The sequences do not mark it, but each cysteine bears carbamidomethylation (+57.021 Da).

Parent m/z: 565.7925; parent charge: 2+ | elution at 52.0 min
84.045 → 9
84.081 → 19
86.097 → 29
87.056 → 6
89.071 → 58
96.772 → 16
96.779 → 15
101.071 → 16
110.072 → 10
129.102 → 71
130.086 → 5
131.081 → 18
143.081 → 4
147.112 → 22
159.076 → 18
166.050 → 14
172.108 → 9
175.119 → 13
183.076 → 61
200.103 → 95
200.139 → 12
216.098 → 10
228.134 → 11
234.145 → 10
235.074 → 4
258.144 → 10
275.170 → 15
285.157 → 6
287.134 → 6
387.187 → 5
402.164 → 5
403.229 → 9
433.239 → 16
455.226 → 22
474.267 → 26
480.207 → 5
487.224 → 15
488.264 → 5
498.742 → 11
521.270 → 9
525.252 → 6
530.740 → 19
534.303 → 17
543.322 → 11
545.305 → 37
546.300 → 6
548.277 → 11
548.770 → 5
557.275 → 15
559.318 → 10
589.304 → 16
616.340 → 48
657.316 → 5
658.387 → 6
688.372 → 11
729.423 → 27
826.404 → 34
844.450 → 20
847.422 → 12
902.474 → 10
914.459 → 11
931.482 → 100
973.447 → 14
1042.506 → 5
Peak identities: 84.045 Imm-Q-17, 84.081 Imm-K-17, 86.097 Imm-L/I, 101.071 Imm-Q, 129.102 y1-18, 130.086 y1-17, 143.081 internal AA, 147.112 y1, 172.108 a2, 183.076 b2-17, 200.103 b2, 216.098 internal QS, 258.144 y2-17, 275.170 y2, 287.134 b3, 387.187 internal SDLA, 402.164 b4, 403.229 y3, 474.267 y4, 521.270 y10-18^2, 545.305 y5, 557.275 precursor-17^2, 616.340 y6, 657.316 b7, 729.423 y7, 844.450 y8, 914.459 y9-17, 931.482 y9, 1042.506 y10-17
Possible sequences:
#1 AQSDLAAAQQK 99%
Bond coverage: 9 of 10; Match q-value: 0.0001; Precursor neutral mass: 1129.570 Da

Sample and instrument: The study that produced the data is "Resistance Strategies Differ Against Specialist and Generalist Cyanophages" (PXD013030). Sample details: organism: Synechococcus; treatment: cyanophage infection. The protease here was trypsin. Peptides were fragmented with HCD and the spectra were recorded on Q Exactive.